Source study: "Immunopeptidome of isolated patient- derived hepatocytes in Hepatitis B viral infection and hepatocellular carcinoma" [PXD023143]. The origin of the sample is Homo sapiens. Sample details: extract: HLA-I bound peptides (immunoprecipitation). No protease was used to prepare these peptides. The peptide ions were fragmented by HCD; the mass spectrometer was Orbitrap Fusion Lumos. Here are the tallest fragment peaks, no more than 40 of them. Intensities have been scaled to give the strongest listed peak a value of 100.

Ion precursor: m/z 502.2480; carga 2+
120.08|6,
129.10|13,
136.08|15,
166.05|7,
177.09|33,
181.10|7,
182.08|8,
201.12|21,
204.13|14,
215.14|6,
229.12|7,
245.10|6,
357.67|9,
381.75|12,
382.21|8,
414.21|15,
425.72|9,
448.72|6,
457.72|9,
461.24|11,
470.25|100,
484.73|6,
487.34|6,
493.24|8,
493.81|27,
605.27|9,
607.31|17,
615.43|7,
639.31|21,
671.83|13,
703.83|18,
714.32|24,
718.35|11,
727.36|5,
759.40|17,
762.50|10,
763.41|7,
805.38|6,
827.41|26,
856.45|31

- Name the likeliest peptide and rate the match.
  M(+15.99)PSRPELSA, almost certain

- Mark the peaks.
  y2 = 177.09 | b2-CH4SO = 181.10 | b2 = 245.10 | b6²⁺ = 357.67 | b7²⁺ = 414.21 | b8-H2O²⁺ = 448.72 | b8²⁺ = 457.72 | prec-CH4SO²⁺ = 470.25 | prec-H2O²⁺ = 493.24 | b6 = 714.32 | y7 = 759.40 | b7-CH4SO = 763.41 | b7 = 827.41 | y8 = 856.45

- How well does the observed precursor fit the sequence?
  Against the calculated m/z of 502.2475, the error is +1.0 ppm.

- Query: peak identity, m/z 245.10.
  The ion b2 accounts for m/z 245.10: the first 2 residues (MP), charge 1+.

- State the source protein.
  Rho-related GTP-binding protein RhoE (RND3, P61587), residues 220 to 228.

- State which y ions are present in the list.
  y2, y7 and y8.